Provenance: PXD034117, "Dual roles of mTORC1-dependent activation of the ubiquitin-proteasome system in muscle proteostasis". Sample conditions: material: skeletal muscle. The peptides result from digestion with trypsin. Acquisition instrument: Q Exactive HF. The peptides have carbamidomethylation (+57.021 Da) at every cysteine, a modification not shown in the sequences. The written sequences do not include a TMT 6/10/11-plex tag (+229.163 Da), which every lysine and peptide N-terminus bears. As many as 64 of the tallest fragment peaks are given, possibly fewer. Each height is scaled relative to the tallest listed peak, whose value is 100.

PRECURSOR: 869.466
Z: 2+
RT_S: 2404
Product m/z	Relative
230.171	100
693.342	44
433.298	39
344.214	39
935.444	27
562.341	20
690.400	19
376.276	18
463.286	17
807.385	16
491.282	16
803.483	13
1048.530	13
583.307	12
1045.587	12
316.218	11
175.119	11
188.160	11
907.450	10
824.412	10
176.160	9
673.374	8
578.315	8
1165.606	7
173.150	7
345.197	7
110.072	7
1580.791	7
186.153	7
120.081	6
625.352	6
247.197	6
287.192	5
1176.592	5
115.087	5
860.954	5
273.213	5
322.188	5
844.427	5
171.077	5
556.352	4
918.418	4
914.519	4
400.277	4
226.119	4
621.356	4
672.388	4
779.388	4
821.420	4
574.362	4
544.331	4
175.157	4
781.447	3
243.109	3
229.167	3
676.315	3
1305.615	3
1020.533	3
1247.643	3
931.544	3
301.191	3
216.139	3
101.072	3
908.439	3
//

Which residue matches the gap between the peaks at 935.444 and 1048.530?
Gap of 113.086 observed, consistent with residue mass 113.084 for leucine or isoleucine (L/I).

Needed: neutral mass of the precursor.
1736.917 Da, the result of (m/z minus 1.00728) times 2.

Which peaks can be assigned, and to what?
101.072 Q immonium, 120.081 F immonium, 230.171 cleaved tag, 243.109 NQ internal, 316.218 a(1), 344.214 b(1), 376.276 y(1), 433.298 y(2), 463.286 a(2), 491.282 b(2), 544.331 y(3)-H2O, 562.341 y(3), 578.315 b(3), 672.388 y(4)-H2O, 673.374 y(4)-NH3, 676.315 b(4)-NH3, 690.400 y(4), 693.342 b(4), 779.388 a(5), 803.483 y(5), 807.385 b(5), 860.954 p-NH3 2+, 907.450 a(6), 914.519 y(6)-NH3, 918.418 b(6)-NH3, 931.544 y(6), 935.444 b(6), 1020.533 a(7), 1045.587 y(7), 1048.530 b(7), 1176.592 b(8), 1247.643 y(9)

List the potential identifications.
NFSDNQLQEGK
Confidence: near certain
Other contenders: none

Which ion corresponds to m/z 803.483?
The peak at m/z 803.483 is the ion y(5), which here means the last 5 residues (LQEGK), charge 1+.

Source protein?
Transgelin-2 (Tagln2, Q9WVA4), residues 161 to 171.

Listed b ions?
b1, b2, b3, b4, b5, b6, b7 and b8.

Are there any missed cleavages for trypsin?
No site was missed.